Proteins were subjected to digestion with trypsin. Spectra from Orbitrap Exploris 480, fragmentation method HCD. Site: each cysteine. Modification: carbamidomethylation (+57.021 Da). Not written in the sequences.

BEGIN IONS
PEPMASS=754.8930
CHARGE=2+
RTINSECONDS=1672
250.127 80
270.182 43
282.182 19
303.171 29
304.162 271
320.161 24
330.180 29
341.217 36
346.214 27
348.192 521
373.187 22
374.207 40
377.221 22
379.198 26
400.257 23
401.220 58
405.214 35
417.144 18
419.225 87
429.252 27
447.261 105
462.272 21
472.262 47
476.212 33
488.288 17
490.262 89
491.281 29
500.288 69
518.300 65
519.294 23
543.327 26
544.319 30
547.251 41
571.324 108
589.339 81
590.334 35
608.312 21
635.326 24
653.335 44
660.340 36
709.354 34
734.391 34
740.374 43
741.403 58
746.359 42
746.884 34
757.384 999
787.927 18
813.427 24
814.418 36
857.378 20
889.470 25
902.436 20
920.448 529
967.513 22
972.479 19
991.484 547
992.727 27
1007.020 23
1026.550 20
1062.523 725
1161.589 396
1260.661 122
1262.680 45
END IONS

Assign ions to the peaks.
304.162 -> y2, 476.212 -> y4, 547.251 -> y5, 660.340 -> y6, 757.384 -> y7, 379.198 -> y7++, 920.448 -> y8, 991.484 -> y9, 1062.523 -> y10, 1161.589 -> y11, 1260.661 -> y12, 348.192 -> b3, 447.261 -> b4, 518.300 -> b5, 589.339 -> b6, 902.436 -> y8-H2O, 330.180 -> b3-H2O, 429.252 -> b4-H2O, 500.288 -> b5-H2O, 571.324 -> b6-H2O, 734.391 -> b7-H2O, 270.182 -> internal-VVA, 282.182 -> internal-PIA, 341.217 -> internal-VVAA, 346.214 -> internal-FVV, 374.207 -> internal-YPI, 405.214 -> internal-VAAY

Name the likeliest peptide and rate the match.
TFVVAAYPIAGDER (prob. 0.99)